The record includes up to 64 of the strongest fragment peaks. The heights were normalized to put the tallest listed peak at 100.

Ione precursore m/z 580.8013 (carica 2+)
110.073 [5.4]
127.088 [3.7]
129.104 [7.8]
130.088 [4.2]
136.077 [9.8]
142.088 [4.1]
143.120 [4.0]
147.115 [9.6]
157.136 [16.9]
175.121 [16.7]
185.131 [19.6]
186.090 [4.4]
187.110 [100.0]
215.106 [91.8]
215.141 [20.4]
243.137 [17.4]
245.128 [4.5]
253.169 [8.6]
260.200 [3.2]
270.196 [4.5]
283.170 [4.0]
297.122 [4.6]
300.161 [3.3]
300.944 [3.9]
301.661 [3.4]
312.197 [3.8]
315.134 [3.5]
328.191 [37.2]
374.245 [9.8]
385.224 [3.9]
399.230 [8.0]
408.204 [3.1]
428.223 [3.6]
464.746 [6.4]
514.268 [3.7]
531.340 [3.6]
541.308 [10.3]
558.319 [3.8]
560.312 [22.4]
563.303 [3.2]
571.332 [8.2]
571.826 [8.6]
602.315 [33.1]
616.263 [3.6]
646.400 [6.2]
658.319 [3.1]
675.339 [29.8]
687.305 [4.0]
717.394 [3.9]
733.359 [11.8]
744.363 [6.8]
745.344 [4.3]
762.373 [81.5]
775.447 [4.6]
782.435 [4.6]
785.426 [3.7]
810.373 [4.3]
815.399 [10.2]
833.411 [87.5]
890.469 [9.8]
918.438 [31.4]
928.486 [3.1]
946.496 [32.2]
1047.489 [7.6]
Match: DVIASN[Deamidated]GENLK, probability 99%
Modified residues: deamidation on N6
Molecular formula: C48H81N13O20
Precursor mass error: +13.7 ppm
Share of listed intensity explained: 66%
Backbone bonds with an ion: 9 of 10
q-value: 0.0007
Measured neutral mass: 1159.588 Da
Order taken from the database: D1-V2
Peak annotations:
ion	m/z
y1	147.115
y2	260.200
y3	374.245
y5	560.312
y6	675.339
y7	762.373
y8	833.411
y9	946.496
b2	215.106
b3	328.191
b4	399.230
b7	658.319
y1-H2O	129.104
y1-NH3	130.088
y7-H2O	744.363
y7-NH3	745.344
y8-H2O	815.399
y8-H2O++	408.204
y9-H2O	928.486
y9-H2O++	464.746
a2	187.110
internal-IA-CO	157.136
internal-IA	185.131

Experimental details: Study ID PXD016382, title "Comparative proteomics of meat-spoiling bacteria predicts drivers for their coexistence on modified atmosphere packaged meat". Experimental condition: material: bacterial cells; medium: meat simulation medium; time: exponential growth phase. Digest: trypsin. The measurements used Q Exactive HF-X as the mass spectrometer and HCD for fragmentation.